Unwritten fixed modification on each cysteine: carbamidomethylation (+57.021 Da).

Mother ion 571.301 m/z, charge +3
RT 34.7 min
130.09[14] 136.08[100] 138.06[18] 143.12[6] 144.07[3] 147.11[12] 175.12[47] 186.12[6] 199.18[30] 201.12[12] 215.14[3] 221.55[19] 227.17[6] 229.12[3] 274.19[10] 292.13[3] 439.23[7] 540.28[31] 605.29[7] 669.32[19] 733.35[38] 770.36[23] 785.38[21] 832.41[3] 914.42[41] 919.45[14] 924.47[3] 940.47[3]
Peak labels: y1 = 175.12; y3 = 439.23; y4 = 540.28; y5 = 669.32; y6 = 770.36; y8 = 940.47; internal LT = 215.14; Imm-Y = 136.08
Candidate: DGTKIKEGLTETTYR
Confidence in the match: strong, 90%
Next best: nothing close
Theoretical neutral mass: 1710.8788 Da
Matched intensity: 46%
Order not shown by the fragments: D1-E7, G8-L9, T13-Y14

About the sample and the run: The protease here was trypsin. MS instrument: Q Exactive.